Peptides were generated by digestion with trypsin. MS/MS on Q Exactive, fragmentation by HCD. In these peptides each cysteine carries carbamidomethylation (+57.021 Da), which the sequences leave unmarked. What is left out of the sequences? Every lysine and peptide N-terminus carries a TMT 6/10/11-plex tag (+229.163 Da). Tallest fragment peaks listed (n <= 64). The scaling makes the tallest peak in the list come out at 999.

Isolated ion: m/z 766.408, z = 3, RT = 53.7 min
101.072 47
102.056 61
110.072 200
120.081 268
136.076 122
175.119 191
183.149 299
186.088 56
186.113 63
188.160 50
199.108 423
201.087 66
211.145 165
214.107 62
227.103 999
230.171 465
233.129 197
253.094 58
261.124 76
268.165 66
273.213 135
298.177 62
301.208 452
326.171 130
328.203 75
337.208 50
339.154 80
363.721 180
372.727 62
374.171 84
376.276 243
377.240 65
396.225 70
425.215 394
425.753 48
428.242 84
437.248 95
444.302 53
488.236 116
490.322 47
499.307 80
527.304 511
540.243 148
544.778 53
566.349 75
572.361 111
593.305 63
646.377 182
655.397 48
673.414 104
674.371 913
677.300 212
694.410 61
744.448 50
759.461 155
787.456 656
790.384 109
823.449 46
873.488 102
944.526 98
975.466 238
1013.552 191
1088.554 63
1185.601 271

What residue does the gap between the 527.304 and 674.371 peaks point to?
Here the gap is 147.067, a match for phenylalanine (F) with its residue mass of 147.068.

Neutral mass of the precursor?
The m/z less the proton mass (1.00728), all multiplied by 3, is 2296.202 Da.

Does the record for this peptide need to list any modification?
No reportable modification.

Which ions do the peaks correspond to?
101.07	imm(Q)
102.06	imm(E)
110.07	imm(H)
120.08	imm(F)
136.08	imm(Y)
175.12	y1+
183.15	internal LP-CO
186.09	internal GQ
199.11	internal PE-CO
211.15	internal LP
227.10	internal PE
230.17	cleaved tag
253.09	internal HD
268.17	internal PLG
273.21	a1+
301.21	b1+
326.17	internal PEV
339.15	y5++
374.17	internal PEF
396.23	internal PLGQ
425.22	y3+
488.24	y8++
499.31	a3+
527.30	b3+
540.24	y4+
544.78	y9++
593.31	y10++
646.38	a4+
674.37	b4+
677.30	y5+
759.46	a5+
787.46	b5+
790.38	y6+
975.47	y8+
1013.55	b7+
1088.55	y9+
1185.60	y10+

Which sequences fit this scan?
APEFLPEVPLGQLHDSYR - 99%

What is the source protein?
Bridge-like lipid transfer protein family member 2 (Bltp2, Q5SYL3), residues 1231 to 1248.

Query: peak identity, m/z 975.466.
m/z 975.466 is due to y8+, that is, the last 8 residues (GQLHDSYR), charge 1+.

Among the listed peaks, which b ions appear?
b1, b3, b4, b5 and b7.

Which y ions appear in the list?
y1, y3, y4, y5, y6, y8, y9 and y10.